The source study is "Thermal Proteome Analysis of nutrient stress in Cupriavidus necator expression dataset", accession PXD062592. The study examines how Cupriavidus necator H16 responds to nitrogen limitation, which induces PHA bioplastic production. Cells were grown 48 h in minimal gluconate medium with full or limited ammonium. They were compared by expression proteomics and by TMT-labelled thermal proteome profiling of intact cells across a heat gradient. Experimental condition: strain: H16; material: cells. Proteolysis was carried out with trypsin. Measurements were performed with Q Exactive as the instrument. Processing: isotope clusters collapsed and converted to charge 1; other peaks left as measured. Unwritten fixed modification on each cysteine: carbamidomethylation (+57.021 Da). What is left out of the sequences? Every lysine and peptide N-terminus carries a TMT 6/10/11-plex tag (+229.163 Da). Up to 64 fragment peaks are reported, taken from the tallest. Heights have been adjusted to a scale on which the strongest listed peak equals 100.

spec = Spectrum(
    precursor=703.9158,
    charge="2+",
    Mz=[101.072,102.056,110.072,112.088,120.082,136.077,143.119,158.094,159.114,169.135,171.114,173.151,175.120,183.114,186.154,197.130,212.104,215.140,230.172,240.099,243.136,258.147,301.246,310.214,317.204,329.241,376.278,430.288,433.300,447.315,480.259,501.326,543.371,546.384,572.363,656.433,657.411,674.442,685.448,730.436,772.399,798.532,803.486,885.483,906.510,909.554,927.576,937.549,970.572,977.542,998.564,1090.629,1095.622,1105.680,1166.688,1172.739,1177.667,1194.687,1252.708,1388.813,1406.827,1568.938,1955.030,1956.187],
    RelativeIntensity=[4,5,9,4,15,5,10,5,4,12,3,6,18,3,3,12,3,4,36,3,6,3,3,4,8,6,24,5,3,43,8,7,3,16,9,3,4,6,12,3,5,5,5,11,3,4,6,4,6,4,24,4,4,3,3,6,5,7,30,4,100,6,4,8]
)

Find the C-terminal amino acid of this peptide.
Residue: arginine (R).

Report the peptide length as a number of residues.
A total of 11 residues.

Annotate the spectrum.
- 1406.83: precursor
- 230.17: tag ion
- 175.12: y1
- 120.08: imm F
- 685.45: b5
- 572.36: b4
- 317.20: b1
- 480.26: y4
- 501.33: b3
- 927.58: b7
- 798.53: b6
- 430.29: b2
- 158.09: y1-17
- 102.06: imm E
- 977.54: y9
- 1090.63: y10
- 112.09: imm R-17
- 906.51: y8

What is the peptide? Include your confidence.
{"SLAALLEASFR": 0.99}